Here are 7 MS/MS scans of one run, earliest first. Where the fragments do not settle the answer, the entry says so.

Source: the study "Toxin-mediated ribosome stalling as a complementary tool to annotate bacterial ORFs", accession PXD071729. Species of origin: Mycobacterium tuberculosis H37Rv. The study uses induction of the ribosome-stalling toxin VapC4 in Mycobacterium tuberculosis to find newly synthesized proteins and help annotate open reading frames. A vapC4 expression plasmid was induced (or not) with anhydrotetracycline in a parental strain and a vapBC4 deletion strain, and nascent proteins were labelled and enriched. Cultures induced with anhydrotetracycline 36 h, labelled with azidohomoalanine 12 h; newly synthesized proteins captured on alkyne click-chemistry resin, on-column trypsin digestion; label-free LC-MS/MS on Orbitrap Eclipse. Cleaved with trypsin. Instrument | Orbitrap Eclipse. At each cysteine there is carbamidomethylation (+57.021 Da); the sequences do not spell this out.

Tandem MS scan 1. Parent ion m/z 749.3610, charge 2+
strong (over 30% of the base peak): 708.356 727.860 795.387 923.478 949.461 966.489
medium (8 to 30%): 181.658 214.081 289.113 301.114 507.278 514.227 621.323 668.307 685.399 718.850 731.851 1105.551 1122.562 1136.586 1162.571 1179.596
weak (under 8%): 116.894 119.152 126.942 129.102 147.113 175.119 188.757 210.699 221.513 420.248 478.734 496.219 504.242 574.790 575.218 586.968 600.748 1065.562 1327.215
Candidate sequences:
1. GSSSGGVK(carb)SSGGSSSVK (high)
Protein: Keratin, type II cytoskeletal 1 (KRT1, P04264) | Protein positions: 617-633 | Taxon: Homo sapiens
Ion assignments: y1-H2O = 129.102 | y1 = 147.113 | b3-H2O = 214.081 | internal SSGG = 289.113 | b4-H2O = 301.114 | y4 = 420.248 | b12^2+ = 496.219 | y5 = 507.278 | b7-H2O = 514.227 | y7 = 621.323 | y8 = 708.356 | y9 = 795.387 | y10-NH3 = 949.461 | y10 = 966.489 | y11 = 1065.562 | y12-NH3 = 1105.551 | y12 = 1122.562 | y13-NH3 = 1162.571 | y13 = 1179.596

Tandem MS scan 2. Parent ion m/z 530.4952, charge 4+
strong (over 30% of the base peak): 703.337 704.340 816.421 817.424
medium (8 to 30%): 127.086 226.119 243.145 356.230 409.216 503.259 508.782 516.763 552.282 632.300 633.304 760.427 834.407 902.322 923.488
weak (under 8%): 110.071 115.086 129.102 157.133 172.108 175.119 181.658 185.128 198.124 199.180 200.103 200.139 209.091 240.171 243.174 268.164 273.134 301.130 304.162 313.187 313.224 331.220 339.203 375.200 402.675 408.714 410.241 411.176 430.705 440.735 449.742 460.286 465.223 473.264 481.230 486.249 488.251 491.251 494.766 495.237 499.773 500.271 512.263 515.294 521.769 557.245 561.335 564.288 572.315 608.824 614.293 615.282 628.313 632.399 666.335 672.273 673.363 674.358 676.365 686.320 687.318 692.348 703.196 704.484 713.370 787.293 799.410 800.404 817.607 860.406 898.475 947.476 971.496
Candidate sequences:
1. RGGGGGDDDDIAGSTAAGQERR isolated at M+1 (high)
Protein: Prokaryotic ubiquitin-like protein Pup (pup, P9WHN5) | Protein positions: 8-29 | Taxon: Mycobacterium tuberculosis
Ion assignments: y1 = 175.119 | y2 = 331.220 | y9^2+ = 488.251 | y10^2+ = 516.763 | y11^2+ = 552.282 | b7 = 557.245 | y12^2+ = 608.824 | y5-NH3 = 628.313 | y13^2+ = 666.335 | b8 = 672.273 | b9 = 787.293 | b10 = 902.322

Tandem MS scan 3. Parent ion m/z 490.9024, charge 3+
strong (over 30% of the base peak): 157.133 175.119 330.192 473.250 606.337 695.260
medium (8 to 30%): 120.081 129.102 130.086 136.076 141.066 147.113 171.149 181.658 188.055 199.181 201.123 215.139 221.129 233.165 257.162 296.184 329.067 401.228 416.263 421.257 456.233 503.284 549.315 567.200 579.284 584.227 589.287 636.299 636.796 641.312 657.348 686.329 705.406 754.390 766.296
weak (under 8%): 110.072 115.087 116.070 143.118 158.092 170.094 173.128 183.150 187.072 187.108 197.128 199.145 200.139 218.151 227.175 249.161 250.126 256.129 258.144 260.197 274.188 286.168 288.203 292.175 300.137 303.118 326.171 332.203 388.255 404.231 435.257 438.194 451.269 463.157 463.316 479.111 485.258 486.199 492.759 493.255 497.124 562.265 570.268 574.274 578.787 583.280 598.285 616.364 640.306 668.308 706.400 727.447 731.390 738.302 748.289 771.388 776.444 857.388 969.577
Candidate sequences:
1. VVDGDGQAVGGAFVR + an aluminium ion in place of three protons (+23.958 Da) (site open) (high)
Protein: Uncharacterized protein Rv0814c (sseC2, P0CG95) | Protein positions: 27-41 | Taxon: Mycobacterium tuberculosis
Ion assignments: imm(F) = 120.081 | y1-NH3 = 158.092 | a2 = 171.149 | y1 = 175.119 | b2 = 199.145 | y2-NH3 = 257.162 | y2 = 274.188 | y3-NH3 = 404.231 | y3 = 421.257 | y5 = 549.315 | b6 = 567.200 | y6 = 606.337 | b7 = 695.260 | y7 = 705.406 | a8 = 738.302 | b8-H2O = 748.289 | b8 = 766.296 | y8 = 776.444

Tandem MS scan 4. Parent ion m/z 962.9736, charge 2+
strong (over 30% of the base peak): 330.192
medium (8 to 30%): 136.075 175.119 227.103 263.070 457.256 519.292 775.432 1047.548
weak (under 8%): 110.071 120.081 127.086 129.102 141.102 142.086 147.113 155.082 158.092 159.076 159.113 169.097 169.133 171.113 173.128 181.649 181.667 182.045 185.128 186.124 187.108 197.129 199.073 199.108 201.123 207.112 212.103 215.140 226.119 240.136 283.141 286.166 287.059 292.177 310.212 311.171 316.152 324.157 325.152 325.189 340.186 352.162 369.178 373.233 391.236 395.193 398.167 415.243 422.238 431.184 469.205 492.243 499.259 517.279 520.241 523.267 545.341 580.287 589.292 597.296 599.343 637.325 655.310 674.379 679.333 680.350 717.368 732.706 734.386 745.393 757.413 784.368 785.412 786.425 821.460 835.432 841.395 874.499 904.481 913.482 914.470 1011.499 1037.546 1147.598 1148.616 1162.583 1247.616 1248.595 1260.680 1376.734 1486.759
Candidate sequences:
1. DM(ox)LTATLDPELAGLYER isolated at M+1 (low)
Ion assignments: imm(Y) = 136.075 | y1-NH3 = 158.092 | y1 = 175.119 | b2-CH4SO = 199.073 | b2 = 263.070 | y5 = 637.325 | y12-NH3^2+ = 680.350 | y7 = 821.460 | y9 = 1047.548 | y10 = 1162.583

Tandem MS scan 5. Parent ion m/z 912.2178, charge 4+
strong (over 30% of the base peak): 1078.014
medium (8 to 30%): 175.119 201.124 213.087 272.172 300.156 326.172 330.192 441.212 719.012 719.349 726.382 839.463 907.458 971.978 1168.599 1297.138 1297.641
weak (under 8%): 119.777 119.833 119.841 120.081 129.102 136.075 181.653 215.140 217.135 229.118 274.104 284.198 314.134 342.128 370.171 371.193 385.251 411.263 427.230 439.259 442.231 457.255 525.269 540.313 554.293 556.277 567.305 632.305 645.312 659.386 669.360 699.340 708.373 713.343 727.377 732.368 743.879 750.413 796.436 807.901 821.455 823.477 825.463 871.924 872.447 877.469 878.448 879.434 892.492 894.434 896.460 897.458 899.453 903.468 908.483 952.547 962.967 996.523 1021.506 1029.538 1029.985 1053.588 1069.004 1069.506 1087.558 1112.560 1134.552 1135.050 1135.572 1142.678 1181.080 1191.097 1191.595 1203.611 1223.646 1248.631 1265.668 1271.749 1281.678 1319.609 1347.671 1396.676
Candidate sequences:
1. DLAAAGGLGLITPDLIPDEAQQW(kyn)LAASEEHRLDR (moderate)
Ion assignments: y1 = 175.119 | a2 = 201.124 | internal PD = 213.087 | internal IT = 215.140 | b2 = 229.118 | internal LGL = 284.198 | b3 = 300.156 | internal TPD = 314.134 | internal PDL = 326.172 | internal PDE = 342.128 | b4 = 371.193 | internal PDLI = 439.259 | b5 = 442.231 | b7 = 556.277 | b8 = 669.360 | b9-H2O = 708.373 | y18^3+ = 719.012 | y18^3+ isotope = 719.349 | b9 = 726.382 | y12^2+ = 743.879 | y13^2+ = 807.901 | b10-H2O = 821.455 | b10 = 839.463 | y14^2+ = 871.924 | y15^2+ = 907.458 | b11 = 952.547 | y16-H2O^2+ = 962.967 | y16^2+ = 971.978 | b12 = 1053.588 | y18-H2O^2+ = 1069.004 | y18-NH3^2+ = 1069.506 | y18^2+ = 1078.014 | y9 = 1112.560 | y19^2+ = 1134.552 | y19^2+ isotope = 1135.050 | y20^2+ = 1191.097 | y20^2+ isotope = 1191.595 | y21^2+ = 1248.631 | b14 = 1265.668 | y22^2+ = 1297.138 | y22^2+ isotope = 1297.641 | y23^2+ = 1347.671

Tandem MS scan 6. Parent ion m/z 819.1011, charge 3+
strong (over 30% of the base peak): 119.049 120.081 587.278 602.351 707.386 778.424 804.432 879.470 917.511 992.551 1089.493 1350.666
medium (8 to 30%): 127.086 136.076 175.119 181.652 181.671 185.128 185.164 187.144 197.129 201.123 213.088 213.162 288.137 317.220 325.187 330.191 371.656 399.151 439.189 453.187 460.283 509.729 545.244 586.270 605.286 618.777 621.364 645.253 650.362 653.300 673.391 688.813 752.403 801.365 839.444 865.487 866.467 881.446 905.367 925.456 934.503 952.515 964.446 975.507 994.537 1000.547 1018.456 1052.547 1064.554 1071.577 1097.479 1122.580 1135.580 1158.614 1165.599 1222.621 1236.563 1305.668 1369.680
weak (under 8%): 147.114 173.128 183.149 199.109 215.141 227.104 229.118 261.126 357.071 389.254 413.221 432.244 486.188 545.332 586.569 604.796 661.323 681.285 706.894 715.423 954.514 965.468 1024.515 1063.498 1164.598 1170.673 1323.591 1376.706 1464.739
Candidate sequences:
1. LPEPLAMLSPDEGLLTAGW(kyn)ATLR (high)
Protein: Alkyl hydroperoxide reductase Rv2159c (Rv2159c, O06218) | Protein positions: 33-55 | Taxon: Mycobacterium tuberculosis
Ion assignments: y1 = 175.119 | a2 = 183.149 | y3 = 389.254 | internal PDEG = 399.151 | internal PLAM = 413.221 | y4 = 460.283 | b6 = 621.364 | y5 = 650.362 | y6 = 707.386 | b7 = 752.403 | y7 = 778.424 | b8 = 865.487 | y8 = 879.470 | b9-H2O = 934.503 | b9 = 952.515 | y9 = 992.551 | b11 = 1164.598 | b11 isotope = 1165.599 | b13 = 1350.666

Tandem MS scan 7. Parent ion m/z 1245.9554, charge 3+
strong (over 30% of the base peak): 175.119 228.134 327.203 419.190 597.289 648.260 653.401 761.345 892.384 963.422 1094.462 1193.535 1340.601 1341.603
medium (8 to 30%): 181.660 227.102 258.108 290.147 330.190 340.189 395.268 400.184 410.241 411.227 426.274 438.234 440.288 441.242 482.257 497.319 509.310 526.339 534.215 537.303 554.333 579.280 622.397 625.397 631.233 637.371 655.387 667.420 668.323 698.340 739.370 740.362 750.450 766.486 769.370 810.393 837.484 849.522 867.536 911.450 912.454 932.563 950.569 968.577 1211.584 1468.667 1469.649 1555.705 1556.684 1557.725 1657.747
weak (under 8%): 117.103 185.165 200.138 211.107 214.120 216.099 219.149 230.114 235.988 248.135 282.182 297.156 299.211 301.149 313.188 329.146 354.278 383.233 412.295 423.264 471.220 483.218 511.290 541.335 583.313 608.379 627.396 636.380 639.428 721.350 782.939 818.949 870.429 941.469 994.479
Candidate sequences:
1. VQVLGGVLTTPELAADAAATAQTSQFVMAMINDEDR isolated at M+2 (high)
2. VQVLGGVLTTPELAADAAATAQTSQ(deam)FVMAMINDEDR isolated at M+1 (very low)
The 1 Da shift has two readings: isotope or deamidation.
Protein: Possible dioxygenase (Rv3161c, O53311) | Protein positions: 300-335 | Taxon: Mycobacterium tuberculosis
Ion assignments under the best match: y1 = 175.119 | a2 = 200.138 | b2-NH3 = 211.107 | internal GGV = 214.120 | internal SQ = 216.099 | internal PE = 227.102 | b2 = 228.134 | internal QT = 230.114 | internal AAD = 258.108 | y2 = 290.147 | a3 = 299.211 | b3 = 327.203 | internal AADA = 329.146 | internal PEL = 340.189 | internal PELA = 411.227 | a4 = 412.295 | y3 = 419.190 | b4-NH3 = 423.264 | b4 = 440.288 | a6 = 526.339 | y4 = 534.215 | b6-NH3 = 537.303 | b6 = 554.333 | internal PELAAD = 597.289 | y5-NH3 = 631.233 | b7-NH3 = 636.380 | y5 = 648.260 | b7 = 653.401 | y6 = 761.345 | b8 = 766.486 | b9-H2O = 849.522 | b9 = 867.536 | y7 = 892.384 | b10-H2O = 950.569 | y8 = 963.422 | b10 = 968.577 | y9 = 1094.462 | y10 = 1193.535 | y11 = 1340.601 | y11 isotope = 1341.603 | y12 = 1468.667 | y13 = 1555.705